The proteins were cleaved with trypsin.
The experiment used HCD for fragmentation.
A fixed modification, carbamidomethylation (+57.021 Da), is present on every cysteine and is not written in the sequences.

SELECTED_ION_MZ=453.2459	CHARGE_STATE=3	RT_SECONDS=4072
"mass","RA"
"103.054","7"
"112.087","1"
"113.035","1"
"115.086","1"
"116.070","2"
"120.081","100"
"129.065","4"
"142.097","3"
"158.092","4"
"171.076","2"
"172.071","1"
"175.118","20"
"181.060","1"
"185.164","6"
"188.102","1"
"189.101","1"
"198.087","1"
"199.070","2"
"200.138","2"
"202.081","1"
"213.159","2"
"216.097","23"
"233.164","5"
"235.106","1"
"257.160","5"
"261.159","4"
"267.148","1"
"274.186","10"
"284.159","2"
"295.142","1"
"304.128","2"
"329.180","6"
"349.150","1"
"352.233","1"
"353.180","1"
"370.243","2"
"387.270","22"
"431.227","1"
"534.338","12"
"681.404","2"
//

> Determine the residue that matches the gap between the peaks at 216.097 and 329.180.
The spacing comes out at 113.083. That corresponds to leucine or isoleucine (L/I), residue mass 113.084.

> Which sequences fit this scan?
- TNIFSNFFLVR (firm)

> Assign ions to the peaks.
| m/z | ion |
|---|---|
| 175.118 | y1 |
| 274.186 | y2 |
| 387.270 | y3 |
| 534.338 | y4 |
| 681.404 | y5 |
| 216.097 | b2 |
| 329.180 | b3 |
| 158.092 | y1-NH3 |
| 257.160 | y2-NH3 |
| 370.243 | y3-NH3 |
| 198.087 | b2-H2O |
| 199.070 | b2-NH3 |
| 188.102 | a2 |
| 185.164 | int LV-CO |
| 202.081 | int SN |
| 213.159 | int LV |
| 233.164 | int IF-CO |
| 235.106 | int FS |
| 261.159 | int IF |
| 267.148 | int FF-CO |
| 295.142 | int FF |
| 349.150 | int FSN |
| 112.087 | imm. R-NH3 |
| 120.081 | imm. F |

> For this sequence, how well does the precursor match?
We calculate m/z 453.2470, so the error is -2.3 ppm.

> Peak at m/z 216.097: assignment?
The peak at m/z 216.097 is b2: the first 2 residues (TN), charge 1+.

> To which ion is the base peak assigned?
At m/z 120.081: imm. F, corresponding to the immonium ion of phenylalanine.